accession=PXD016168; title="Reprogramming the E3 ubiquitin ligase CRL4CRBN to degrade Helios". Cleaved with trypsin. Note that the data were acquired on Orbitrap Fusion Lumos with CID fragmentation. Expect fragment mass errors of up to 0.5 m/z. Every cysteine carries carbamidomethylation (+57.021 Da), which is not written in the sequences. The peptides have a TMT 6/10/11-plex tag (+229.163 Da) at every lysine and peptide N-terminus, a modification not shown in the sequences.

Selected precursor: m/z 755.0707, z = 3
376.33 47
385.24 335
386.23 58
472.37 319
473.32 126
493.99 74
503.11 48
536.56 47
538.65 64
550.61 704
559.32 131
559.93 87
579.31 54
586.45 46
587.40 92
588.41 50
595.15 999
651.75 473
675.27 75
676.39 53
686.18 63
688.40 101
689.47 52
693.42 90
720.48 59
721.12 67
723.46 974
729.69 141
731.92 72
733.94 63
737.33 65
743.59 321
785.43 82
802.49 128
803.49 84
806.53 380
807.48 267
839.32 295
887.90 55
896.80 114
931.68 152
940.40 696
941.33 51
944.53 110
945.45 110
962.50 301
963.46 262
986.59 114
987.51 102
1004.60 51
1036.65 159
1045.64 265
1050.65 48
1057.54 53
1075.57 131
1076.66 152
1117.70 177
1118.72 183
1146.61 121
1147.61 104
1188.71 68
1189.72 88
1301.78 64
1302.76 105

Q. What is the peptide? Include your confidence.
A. SYVNLPTIALCNTDSPLR
Est. probability: 99%

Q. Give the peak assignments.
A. {"y3 +PLR": 385.24, "y4 +S": 472.37, "y5 +D": 587.40, "y6 +T": 688.40, "y7 +N": 802.49, "y8 +C": 962.50, "y9 +L": 1075.57, "y10 +A": 1146.61, "y13++ +PTI": 729.69, "b3 +SYV": 579.31, "b4 +N": 693.42, "b5 +L": 806.53, "b7 +PT": 1004.60, "b8 +I": 1117.70, "b9 +A": 1188.71, "b9++": 595.15, "b10 +L": 1301.78, "b10++": 651.75, "b13++ +CNT": 839.32, "b14++ +D": 896.80, "b15++ +S": 940.40, "y7-NH3": 785.43, "y8-H2O": 944.53, "y9-H2O": 1057.54, "y13-H2O++": 720.48, "b7-H2O": 986.59, "y3 isotope": 386.23, "y4 isotope": 473.32, "y6 isotope": 689.47, "y7 isotope": 803.49, "y10 isotope": 1147.61}